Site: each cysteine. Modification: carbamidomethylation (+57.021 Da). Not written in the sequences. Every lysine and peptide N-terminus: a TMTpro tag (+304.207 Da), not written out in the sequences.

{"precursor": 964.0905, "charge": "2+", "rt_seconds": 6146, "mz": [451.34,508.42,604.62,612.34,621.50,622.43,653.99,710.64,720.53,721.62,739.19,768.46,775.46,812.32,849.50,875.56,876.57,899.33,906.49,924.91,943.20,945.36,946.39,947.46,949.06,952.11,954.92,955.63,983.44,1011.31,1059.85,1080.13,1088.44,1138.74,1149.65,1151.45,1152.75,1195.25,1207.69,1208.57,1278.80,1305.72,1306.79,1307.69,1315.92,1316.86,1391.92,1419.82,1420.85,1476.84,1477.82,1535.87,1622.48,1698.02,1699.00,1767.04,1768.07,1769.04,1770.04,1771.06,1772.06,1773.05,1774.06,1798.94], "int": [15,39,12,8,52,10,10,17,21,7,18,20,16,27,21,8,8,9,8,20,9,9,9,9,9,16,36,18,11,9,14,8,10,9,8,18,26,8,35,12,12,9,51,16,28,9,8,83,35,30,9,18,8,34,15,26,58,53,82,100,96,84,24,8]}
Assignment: SGYYKVLGK
Confidence in the match: 0.99
Mods: only the fixed ones
Monoisotopic mass: 1926.1760 Da
Precursor mass error: -5.0 ppm
Bonds covered: 7 of 8
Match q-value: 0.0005
Source protein: Large ribosomal subunit protein uL15 (RPL27A, P46776)
Position in protein: 106-114
Organism: Homo sapiens
Observed mass: 1926.166 Da
Residues whose order the peaks leave open: G2-Y3
Fragment ions: 451.34 -> y1 +K | 508.42 -> y2 +G | 621.50 -> y3 +L | 720.53 -> y4 +V | 1152.75 -> y5 +K | 1315.92 -> y6 +Y | 1535.87 -> y8 +GY | 768.46 -> y8++ | 612.34 -> b3 +SGY | 775.46 -> b4 +Y | 1207.69 -> b5 +K | 1306.79 -> b6 +V | 653.99 -> b6++ | 1419.82 -> b7 +L | 710.64 -> b7++ | 1476.84 -> b8 +G | 739.19 -> b8++ | 1278.80 -> a6 | 954.92 -> precursor-H2O++ | 622.43 -> y3 M+1 | 721.62 -> y4 M+1 | 1208.57 -> b5 M+1 | 1307.69 -> b6 M+1 | 1316.86 -> y6 M+1 | 1420.85 -> b7 M+1 | 1477.82 -> b8 M+1

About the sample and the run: The sample was sourced from Homo sapiens. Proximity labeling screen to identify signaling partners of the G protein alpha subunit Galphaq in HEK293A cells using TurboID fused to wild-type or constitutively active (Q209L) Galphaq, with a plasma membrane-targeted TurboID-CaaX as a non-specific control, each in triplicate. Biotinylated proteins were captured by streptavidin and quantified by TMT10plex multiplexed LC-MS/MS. Conditions of this sample: strain: HEK293A; material: cells; extract: streptavidin pulldown of biotinylated proteins; multiplexed conditions: Galphaq(Q209L)-TurboID, Galphaq(wild type)-TurboID, TurboID-CaaX control. Enzyme used for proteolysis: trypsin. Tandem mass spectra were obtained on Orbitrap Fusion by means of CID fragmentation. Expect fragment mass errors of up to 0.5 m/z.